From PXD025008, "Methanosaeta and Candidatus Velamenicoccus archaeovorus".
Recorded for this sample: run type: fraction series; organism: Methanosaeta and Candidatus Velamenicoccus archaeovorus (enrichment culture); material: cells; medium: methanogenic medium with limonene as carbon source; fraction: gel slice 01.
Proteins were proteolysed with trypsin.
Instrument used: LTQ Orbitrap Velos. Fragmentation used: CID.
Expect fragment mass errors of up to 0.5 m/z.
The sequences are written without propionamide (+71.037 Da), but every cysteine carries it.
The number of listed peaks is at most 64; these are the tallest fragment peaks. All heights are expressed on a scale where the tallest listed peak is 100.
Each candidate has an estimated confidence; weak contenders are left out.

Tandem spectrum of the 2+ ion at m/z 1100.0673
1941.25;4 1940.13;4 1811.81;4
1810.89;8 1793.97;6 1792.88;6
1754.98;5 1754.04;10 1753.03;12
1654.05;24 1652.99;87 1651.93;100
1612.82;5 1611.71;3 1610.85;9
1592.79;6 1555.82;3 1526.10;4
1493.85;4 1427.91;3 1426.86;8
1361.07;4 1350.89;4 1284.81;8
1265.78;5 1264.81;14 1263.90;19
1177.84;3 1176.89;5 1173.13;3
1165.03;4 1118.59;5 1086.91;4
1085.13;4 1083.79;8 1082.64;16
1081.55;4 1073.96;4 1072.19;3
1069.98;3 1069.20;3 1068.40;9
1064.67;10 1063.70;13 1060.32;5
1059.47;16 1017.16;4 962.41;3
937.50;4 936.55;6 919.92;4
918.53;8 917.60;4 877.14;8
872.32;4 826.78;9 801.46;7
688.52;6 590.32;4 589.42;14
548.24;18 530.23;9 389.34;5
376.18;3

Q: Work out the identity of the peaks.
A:
y3	389.34
y5	589.42
y6	688.52
y7	801.46
y9	1063.70
y10	1176.89
y11	1263.90
y12	1426.86
y14	1651.93
y14 2+	826.78
y15	1753.03
y15 2+	877.14
b3	376.18
b5	548.24
b8	936.55
b14	1610.85
b16	1810.89
b5-H2O	530.23
b8-H2O	918.53
b10-H2O	1118.59
b13-H2O	1493.85
b14-H2O	1592.79
b16-H2O	1792.88
y5 iso1	590.32
b8 iso1	937.50
y9 iso1	1064.67
y10 iso1	1177.84
y11 iso1	1264.81
y12 iso1	1427.91
b14 iso1	1611.71
y14 iso1	1652.99
y15 iso1	1754.04
b16 iso1	1811.81

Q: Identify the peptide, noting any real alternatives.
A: {"M[Oxidation]IDATPQYSIFDIVSILEK": 0.99}

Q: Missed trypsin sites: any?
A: The peptide contains none.

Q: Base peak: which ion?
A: What appears at m/z 1651.93 is y14, namely the last 14 residues (PQYSIFDIVSILEK), charge 1+.

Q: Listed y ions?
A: y3, y5, y6, y7, y9, y10, y11, y12, y14 and y15.